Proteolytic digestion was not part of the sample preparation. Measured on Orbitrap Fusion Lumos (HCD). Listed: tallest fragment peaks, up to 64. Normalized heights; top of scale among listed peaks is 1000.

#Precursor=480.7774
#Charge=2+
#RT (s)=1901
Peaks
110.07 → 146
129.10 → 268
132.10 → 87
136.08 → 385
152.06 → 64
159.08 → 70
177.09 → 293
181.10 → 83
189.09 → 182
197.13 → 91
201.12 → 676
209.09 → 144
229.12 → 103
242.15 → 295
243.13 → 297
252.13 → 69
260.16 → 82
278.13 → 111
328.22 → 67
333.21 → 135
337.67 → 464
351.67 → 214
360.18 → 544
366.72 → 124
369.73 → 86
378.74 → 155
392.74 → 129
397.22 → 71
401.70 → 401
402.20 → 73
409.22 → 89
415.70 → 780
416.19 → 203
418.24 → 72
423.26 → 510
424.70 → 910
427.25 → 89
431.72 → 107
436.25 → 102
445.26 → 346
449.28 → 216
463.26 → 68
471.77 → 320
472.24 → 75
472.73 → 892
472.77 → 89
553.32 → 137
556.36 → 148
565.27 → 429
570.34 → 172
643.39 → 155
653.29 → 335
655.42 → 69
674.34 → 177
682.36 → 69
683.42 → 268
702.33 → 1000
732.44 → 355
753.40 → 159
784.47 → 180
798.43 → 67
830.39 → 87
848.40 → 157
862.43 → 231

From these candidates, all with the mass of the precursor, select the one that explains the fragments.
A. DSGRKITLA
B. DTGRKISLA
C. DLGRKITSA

Choice C (DLGRKITSA).

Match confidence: 99%
Peaks accounted for: y2 177.09, y3 278.13, y5++ 260.16, y7 732.44, y7++ 366.72, y8++ 423.26, b2 229.12, b5 570.34, b6 683.42, b7 784.47, b7++ 392.74, b8++ 436.25, y2-H2O 159.08, b6-H2O++ 333.21, b8-H2O++ 427.25, a2 201.12, a6 655.42, precursor-H2O++ 471.77